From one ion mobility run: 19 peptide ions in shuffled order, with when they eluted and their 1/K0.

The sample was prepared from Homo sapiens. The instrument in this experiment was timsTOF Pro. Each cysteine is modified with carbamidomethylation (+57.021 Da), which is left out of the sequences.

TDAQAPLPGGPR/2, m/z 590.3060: 32.6 min, 1/K0 0.891
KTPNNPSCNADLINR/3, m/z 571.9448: 28.7 min, 1/K0 0.812
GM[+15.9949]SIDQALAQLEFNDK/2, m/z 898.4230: 75.7 min, 1/K0 1.107
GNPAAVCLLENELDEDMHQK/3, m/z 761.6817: 76.7 min, 1/K0 0.957
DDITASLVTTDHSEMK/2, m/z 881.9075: 50.4 min, 1/K0 1.152
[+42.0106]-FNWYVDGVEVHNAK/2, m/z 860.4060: 72.0 min, 1/K0 1.148
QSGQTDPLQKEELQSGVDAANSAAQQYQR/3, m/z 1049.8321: 55.5 min, 1/K0 1.056
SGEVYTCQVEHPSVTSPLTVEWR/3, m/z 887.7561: 67.4 min, 1/K0 1.003
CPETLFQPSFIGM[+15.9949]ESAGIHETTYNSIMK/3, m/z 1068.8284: 80.0 min, 1/K0 1.101
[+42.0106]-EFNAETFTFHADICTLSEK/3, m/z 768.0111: 83.7 min, 1/K0 0.936
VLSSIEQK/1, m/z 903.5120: 22.4 min, 1/K0 1.098
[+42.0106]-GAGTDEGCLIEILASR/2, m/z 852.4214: 74.8 min, 1/K0 1.075
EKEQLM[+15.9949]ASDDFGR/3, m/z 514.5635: 30.4 min, 1/K0 0.800
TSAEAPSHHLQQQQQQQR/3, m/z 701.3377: 15.2 min, 1/K0 0.882
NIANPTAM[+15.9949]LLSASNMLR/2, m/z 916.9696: 80.6 min, 1/K0 1.118
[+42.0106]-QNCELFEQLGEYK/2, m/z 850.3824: 74.2 min, 1/K0 1.085
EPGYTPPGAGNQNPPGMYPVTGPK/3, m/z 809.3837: 55.0 min, 1/K0 0.955
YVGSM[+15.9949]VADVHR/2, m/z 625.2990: 25.5 min, 1/K0 0.956
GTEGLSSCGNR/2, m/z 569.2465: 15.5 min, 1/K0 0.877